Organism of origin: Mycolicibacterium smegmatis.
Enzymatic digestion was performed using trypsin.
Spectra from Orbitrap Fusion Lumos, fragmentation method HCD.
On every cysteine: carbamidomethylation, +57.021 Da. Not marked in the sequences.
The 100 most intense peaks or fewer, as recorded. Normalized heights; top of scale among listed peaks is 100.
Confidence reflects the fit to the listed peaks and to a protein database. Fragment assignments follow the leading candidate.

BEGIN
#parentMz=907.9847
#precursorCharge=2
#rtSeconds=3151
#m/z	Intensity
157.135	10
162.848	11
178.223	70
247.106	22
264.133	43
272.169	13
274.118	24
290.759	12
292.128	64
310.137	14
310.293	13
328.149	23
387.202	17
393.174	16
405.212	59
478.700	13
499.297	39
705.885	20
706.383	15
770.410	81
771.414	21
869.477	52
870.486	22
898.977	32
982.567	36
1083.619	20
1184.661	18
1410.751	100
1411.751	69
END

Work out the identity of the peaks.
y13 at 1410.751; y7 at 770.410; y13 iso1 at 1411.751; b2 at 292.128; b3 at 405.212; y8 at 869.477; a2 at 264.133; y4 at 499.297; y9 at 982.567; precursor-H2O++ at 898.977; b2-H2O at 274.118; internal PET at 328.149; y8 iso1 at 870.486; y7 iso1 at 771.414; y10 at 1083.619; y13++ at 705.885; y11 at 1184.661; b3-H2O at 387.202; y13++ iso1 at 706.383; internal PET-H2O at 310.137; y2 at 272.169

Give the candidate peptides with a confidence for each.
QYLPETTIVGVDINPR
Certainty: very high

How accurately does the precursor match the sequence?
Expected m/z 907.9860; deviation -1.4 ppm.

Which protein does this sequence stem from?
Rmt2 (rmt2, Q2YHI2), residues 131 to 146; the same sequence is also encoded elsewhere (other genes: 1).